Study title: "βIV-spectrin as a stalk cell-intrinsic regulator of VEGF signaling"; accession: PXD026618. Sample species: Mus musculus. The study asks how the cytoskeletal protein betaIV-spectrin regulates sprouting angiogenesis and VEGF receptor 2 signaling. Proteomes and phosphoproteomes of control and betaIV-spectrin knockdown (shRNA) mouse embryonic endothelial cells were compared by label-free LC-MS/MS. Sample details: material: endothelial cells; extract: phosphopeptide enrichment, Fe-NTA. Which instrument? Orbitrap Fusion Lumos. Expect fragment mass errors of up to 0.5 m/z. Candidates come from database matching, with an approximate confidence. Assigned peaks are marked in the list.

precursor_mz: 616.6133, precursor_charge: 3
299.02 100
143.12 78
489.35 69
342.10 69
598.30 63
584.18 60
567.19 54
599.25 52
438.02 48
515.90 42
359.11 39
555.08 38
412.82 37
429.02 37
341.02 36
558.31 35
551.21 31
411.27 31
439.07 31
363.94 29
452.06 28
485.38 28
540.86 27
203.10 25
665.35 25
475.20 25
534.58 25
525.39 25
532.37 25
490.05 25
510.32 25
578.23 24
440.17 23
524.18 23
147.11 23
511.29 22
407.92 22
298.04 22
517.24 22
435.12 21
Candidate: no confident match
Observed mass: 1846.818 Da